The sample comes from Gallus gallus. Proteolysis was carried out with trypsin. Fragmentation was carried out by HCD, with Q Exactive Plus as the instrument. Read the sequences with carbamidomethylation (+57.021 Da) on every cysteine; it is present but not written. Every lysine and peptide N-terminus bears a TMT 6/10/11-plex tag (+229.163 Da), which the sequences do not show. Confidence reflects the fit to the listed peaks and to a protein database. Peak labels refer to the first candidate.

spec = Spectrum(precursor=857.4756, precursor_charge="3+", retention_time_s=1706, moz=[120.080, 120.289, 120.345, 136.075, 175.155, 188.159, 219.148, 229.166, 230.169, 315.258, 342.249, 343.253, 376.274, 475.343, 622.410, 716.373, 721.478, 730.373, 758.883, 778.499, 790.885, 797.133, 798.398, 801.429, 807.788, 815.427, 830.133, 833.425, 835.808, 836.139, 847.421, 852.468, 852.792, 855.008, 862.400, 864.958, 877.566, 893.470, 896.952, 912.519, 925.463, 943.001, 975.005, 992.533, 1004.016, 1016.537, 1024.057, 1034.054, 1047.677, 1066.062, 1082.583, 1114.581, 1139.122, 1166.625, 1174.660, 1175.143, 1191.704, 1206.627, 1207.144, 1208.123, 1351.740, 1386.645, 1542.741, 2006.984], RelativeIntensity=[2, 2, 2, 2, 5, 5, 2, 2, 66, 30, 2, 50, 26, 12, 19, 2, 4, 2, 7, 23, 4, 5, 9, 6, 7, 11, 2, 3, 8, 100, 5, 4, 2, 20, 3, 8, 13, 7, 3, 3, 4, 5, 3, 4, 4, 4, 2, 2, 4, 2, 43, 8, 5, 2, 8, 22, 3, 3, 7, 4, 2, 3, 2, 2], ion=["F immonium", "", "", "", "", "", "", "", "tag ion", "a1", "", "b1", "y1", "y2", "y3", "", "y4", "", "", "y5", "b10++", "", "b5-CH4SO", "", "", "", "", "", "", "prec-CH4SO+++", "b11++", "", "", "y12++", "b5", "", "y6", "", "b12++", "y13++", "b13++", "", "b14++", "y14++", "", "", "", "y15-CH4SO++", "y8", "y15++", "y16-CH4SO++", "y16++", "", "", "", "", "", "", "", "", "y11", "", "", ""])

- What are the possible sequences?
  LPM(+15.99)CDKCGSGIVGVFVK
Confidence: 0.99